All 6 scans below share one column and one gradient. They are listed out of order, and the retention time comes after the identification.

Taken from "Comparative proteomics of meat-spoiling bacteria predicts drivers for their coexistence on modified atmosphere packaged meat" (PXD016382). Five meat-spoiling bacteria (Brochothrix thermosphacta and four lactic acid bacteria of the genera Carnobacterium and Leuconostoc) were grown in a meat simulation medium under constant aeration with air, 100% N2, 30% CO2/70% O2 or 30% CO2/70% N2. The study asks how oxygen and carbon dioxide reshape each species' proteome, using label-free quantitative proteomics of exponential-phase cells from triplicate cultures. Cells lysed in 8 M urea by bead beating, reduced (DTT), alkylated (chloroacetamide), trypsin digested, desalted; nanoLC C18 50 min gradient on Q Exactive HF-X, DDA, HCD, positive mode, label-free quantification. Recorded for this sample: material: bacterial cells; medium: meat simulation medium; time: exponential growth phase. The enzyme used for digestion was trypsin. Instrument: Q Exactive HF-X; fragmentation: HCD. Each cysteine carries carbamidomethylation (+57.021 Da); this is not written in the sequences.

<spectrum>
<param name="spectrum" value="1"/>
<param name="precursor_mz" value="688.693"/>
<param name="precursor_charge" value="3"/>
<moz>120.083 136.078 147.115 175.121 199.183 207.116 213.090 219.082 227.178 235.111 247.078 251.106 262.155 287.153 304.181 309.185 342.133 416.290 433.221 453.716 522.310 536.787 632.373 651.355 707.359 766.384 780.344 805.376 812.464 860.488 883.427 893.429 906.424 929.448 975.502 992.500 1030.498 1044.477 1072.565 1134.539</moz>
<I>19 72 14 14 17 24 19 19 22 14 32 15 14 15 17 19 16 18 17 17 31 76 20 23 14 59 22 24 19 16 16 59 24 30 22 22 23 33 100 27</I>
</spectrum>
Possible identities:
* AYMDKGNLVPDEVTN[Deamidated]GIVK - high
Fragment assignments: y1 147.115, y4 416.290, y6 632.373, y8 860.488, y10 1072.565, y10 2+ 536.787, b2 235.111, b7 780.344, b8 893.429, b9 992.500, a2 207.116, int. PD 213.090, int. MD-CO 219.082, int. MD 247.078, int. PDE 342.133, Y immonium 136.078
Recorded at 49.5 min

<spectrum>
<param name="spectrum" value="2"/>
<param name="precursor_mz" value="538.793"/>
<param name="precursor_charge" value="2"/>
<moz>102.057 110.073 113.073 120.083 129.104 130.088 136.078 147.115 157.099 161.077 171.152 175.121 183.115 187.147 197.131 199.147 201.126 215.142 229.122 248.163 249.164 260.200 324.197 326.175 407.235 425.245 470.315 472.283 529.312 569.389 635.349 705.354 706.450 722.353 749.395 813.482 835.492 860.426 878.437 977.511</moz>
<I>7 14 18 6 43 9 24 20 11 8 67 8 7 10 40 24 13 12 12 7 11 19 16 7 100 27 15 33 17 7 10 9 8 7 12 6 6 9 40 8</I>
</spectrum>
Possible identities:
* VVENYPDLK - very high
Fragment assignments: y1 147.115, y2 260.200, y4 472.283, y5 635.349, y6 749.395, y7 878.437, y8 977.511, b2 199.147, y1-H2O 129.104, y1-NH3 130.088, y7-H2O 860.426, a2 171.152, int. PDL 326.175, E immonium 102.057, Y immonium 136.078
Recorded at 37.5 min

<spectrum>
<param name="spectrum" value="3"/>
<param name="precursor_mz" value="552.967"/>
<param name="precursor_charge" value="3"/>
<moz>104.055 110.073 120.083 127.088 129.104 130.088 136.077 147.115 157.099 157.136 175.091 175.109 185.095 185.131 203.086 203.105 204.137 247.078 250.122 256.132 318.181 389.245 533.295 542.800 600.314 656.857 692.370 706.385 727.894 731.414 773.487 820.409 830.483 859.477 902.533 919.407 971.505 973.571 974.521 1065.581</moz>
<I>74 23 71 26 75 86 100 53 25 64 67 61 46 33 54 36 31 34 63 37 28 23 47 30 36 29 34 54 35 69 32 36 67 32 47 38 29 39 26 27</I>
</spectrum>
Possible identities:
* TTAAIDLGAHPEYLGK - very high
Fragment assignments: y1 147.115, y2 204.137, y6 706.385, y9 971.505, y10 2+ 542.800, y11 2+ 600.314, y12 2+ 656.857, y13 2+ 692.370, y14 2+ 727.894, b2 203.105, y1-H2O 129.104, y1-NH3 130.088, b2-H2O 185.095, b3-H2O 256.132, a2 175.109, H immonium 110.073, Y immonium 136.077
Recorded at 44.2 min

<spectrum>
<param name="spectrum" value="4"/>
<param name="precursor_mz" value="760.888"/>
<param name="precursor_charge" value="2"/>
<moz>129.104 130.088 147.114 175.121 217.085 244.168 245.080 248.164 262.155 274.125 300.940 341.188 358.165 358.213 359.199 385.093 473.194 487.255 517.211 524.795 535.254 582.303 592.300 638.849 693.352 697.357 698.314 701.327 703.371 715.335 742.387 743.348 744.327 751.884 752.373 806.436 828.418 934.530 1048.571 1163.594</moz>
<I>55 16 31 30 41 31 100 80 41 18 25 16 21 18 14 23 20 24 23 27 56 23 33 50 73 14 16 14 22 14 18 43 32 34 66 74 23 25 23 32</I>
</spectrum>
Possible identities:
* DELDNKITSQETK - very high
Fragment assignments: y1 147.114, y2 248.164, y5 592.300, y6 693.352, y7 806.436, y8 934.530, y9 1048.571, y9 2+ 524.795, y10 1163.594, y10 2+ 582.303, y11 2+ 638.849, y12 2+ 703.371, b2 245.080, b3 358.165, b4 473.194, b6 715.335, b7 828.418, y1-H2O 129.104, y1-NH3 130.088, y3-H2O 359.199, y4-H2O 487.255, b6-NH3 698.314, a2 217.085, p-H2O 2+ 751.884, p-NH3 2+ 752.373
Recorded at 32.6 min

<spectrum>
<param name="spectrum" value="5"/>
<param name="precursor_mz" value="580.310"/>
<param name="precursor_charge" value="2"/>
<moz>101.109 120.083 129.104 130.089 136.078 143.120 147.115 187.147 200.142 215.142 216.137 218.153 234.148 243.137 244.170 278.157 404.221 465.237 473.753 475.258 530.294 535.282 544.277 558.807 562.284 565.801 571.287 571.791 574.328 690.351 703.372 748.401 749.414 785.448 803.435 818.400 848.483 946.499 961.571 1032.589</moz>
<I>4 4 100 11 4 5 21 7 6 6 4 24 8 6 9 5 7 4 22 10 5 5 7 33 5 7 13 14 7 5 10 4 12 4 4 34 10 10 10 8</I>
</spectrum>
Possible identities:
* [Carbamyl]-GLKDEVAGEAK - high
Fragment assignments: y1 147.115, y2 218.153, y4 404.221, y5 475.258, y6 574.328, y7 703.372, y8 818.400, y9 946.499, y9 2+ 473.753, y10 2+ 530.294, y1-H2O 129.104, y1-NH3 130.089, y2-H2O 200.142, y9-NH3 2+ 465.237, p-NH3 2+ 571.791, K immonium 101.109
Recorded at 35.0 min

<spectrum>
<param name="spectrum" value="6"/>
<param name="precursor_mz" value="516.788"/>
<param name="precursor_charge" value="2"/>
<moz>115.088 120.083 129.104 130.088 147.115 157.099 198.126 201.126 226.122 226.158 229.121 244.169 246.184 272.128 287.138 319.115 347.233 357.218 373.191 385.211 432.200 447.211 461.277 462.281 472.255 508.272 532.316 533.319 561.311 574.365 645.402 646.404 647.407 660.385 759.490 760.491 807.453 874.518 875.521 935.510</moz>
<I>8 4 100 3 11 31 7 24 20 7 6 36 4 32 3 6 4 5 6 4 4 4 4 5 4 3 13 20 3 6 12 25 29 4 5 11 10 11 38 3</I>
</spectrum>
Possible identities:
* PQFVMSVPK - very high
Fragment assignments: y1 147.115, y2 244.169, y5 561.311, y6 660.385, y7 807.453, y8 935.510, b2 226.122, b3 373.191, b4 472.255, y1-H2O 129.104, y1-NH3 130.088, y2-H2O 226.158, a2 198.126, p-NH3 2+ 508.272, F immonium 120.083
Recorded at 45.7 min